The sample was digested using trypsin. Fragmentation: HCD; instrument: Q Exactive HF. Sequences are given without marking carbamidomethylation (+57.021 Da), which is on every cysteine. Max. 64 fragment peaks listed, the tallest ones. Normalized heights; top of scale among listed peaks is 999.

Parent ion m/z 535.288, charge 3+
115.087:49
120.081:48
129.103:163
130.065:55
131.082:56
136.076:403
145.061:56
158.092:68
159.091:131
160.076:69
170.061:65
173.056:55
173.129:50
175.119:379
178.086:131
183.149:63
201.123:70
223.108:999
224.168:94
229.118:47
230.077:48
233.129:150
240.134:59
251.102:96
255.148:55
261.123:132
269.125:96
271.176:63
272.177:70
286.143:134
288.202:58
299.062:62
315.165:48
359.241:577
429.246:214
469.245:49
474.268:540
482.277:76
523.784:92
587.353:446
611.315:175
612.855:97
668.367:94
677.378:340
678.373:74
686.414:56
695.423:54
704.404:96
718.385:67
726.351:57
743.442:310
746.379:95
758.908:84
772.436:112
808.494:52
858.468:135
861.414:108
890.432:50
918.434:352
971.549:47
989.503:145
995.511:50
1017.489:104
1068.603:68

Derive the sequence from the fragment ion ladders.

The neutral mass of the precursor (m/z 535.288, 3+) is 1602.842 Da.

y ions read from the C-terminal end; the starting point is water plus a proton (19.018):
y1 175.119: +156.101 = R
y2 288.202: +113.083 = L/I
y3 359.241: +71.039 = A
y4 474.268: +115.027 = D
y5 587.353: +113.085 = L/I
y6 686.414: +99.061 = V
y7 743.442: +57.028 = G
y8 858.468: +115.026 = a gap consistent with D
y9 971.549: +113.081 = L/I
y10 1068.603: +97.054 = P
From the end of the y ladder to the whole peptide (MH+): 535.25 = a gap, not read here

b ions, from the N-terminus, starting at a proton (1.007):
b2 251.102: +250.095 = a gap that fits S + Y (order open)
b? 746.379: +495.277 = a gap, not read here
b? 861.414: +115.035 = a gap consistent with D
b? 918.434: +57.020 = G
b? 1017.489: +99.055 = V

From b 251.102, y 1068.603 and the neutral mass: 285.15 = a gap that fits E + R, or V + W (order open)

The steps fix [gap 250.095][gap 285.15]PL[gap 115.035]GVLDALR, where a mass stands for residues that they leave open. Leu and Ile weigh the same, so both are written L.

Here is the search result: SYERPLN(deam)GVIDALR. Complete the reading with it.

- SY: calculated 250.095, observed 250.095
- ER: calculated 285.144, observed 285.15
- N(deam): calculated 115.027, observed 115.035
The peptide's calculated mass is 1602.837 Da.

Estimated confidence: secure
Explained peaks: 136.076: immonium Y | 145.061: int N(deam)G-28 | 158.092: y(1)-17 | 173.056: int N(deam)G | 175.119: y(1) | 201.123: int LN(deam)-28 | 223.108: a(2) | 229.118: int LN(deam) | 251.102: b(2) | 271.176: y(2)-17 | 288.202: y(2) | 359.241: y(3) | 474.268: y(4) | 587.353: y(5) | 612.855: y(11)^2 | 668.367: y(12)-18^2 | 677.378: y(12)^2 | 686.414: y(6) | 718.385: a(6) | 743.442: y(7) | 746.379: b(6) | 758.908: y(13)^2 | 858.468: y(8) | 861.414: b(7) | 890.432: a(8) | 918.434: b(8) | 971.549: y(9) | 989.503: a(9) | 1017.489: b(9) | 1068.603: y(10)